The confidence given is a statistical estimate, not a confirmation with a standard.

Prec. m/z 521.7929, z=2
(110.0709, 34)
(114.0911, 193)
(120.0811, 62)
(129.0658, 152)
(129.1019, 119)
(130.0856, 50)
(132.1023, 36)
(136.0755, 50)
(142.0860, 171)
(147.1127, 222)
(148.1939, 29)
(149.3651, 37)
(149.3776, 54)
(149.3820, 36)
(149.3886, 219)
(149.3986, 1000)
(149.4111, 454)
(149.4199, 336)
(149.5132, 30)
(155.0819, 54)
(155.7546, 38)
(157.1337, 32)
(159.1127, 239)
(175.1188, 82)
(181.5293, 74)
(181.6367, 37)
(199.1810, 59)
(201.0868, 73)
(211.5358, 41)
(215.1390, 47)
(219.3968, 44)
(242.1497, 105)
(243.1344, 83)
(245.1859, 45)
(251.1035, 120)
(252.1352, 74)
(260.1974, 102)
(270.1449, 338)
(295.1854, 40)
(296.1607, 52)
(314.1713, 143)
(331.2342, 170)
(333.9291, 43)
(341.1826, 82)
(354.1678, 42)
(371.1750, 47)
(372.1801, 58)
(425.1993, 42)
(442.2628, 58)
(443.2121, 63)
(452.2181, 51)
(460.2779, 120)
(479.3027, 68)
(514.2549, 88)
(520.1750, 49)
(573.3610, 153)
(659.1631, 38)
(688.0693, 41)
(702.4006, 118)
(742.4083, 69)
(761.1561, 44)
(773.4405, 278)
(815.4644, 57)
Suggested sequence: [+27.9949]-LQAEIEALK (fairly high, 90%)
Modified residues: formylation on the N-terminus | Formula: C46H79N11O16 | Precursor mass error: +0.6 ppm | Share of listed intensity explained: 38% | Protein: Keratin, type II cytoskeletal 8 (Krt8, P11679) | Species: Mus musculus | Neutral mass: 1041.571 Da
Peak annotations: 114.0911 is a1, 129.1019 is y1-H2O, 130.0856 is y1-NH3, 142.0860 is b1, 147.1127 is y1, 242.1497 is a2, 252.1352 is b2-H2O, 260.1974 is y2, 270.1449 is b2, 296.1607 is int AEI-H2O, 314.1713 is int AEI, 331.2342 is y3, 341.1826 is b3, 442.2628 is y4-H2O, 443.2121 is int AEIE, 452.2181 is b4-H2O, 460.2779 is y4, 573.3610 is y5, 702.4006 is y6, 773.4405 is y7

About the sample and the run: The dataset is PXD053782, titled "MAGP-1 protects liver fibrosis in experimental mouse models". Organism of origin: Mus musculus. Sample conditions: material: liver extracellular matrix scaffold; genotype: wild type (Mfap2+/+ littermate); treatment: carbon tetrachloride (CCl4) injection; time: 8 weeks of CCl4; extract: decellularized insoluble matrix, in-solution digest. Enzyme used for proteolysis: trypsin. Instrument: LTQ Orbitrap Elite (fragmentation by HCD).